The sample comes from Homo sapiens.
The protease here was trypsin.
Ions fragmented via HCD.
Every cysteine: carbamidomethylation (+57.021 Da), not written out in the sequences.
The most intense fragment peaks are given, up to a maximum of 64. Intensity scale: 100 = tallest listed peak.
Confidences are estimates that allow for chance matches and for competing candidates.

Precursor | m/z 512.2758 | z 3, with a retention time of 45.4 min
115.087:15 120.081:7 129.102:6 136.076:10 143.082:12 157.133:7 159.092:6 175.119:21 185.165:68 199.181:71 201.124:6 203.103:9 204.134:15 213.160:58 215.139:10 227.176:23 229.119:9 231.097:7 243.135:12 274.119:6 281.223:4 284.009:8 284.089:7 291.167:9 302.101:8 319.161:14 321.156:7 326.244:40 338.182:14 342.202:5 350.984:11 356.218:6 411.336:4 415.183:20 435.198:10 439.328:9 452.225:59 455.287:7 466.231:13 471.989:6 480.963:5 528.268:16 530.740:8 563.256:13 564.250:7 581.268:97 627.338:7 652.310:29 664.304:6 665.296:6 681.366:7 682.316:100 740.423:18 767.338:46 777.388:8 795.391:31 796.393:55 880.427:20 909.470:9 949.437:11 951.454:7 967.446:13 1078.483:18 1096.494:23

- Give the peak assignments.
  175.119 [y1], 338.182 [y2], 452.225 [y3], 581.268 [y4], 682.316 [y5], 967.446 [y8], 1096.494 [y9], 213.160 [b2], 326.244 [b3], 439.328 [b4], 740.423 [b7], 321.156 [y2-NH3], 435.198 [y3-NH3], 563.256 [y4-H2O], 664.304 [y5-H2O], 665.296 [y5-NH3], 777.388 [y6-H2O], 949.437 [y8-H2O], 1078.483 [y9-H2O], 185.165 [a2], 411.336 [a4], 199.181 [int LI-CO], 201.124 [int DL-CO], 203.103 [int TE-CO], 215.139 [int LT], 227.176 [int LI], 229.119 [int DL], 231.097 [int TE], 243.135 [int IE], 284.089 [int EGD-H2O], 302.101 [int EGD], 356.218 [int LIE], 415.183 [int IEGD], 455.287 [int VLIE], 136.076 [immonium Y]

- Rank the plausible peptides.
  1. IVLIEGDLTENYR | 99%

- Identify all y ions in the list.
  y1, y2, y3, y4, y5, y8 and y9.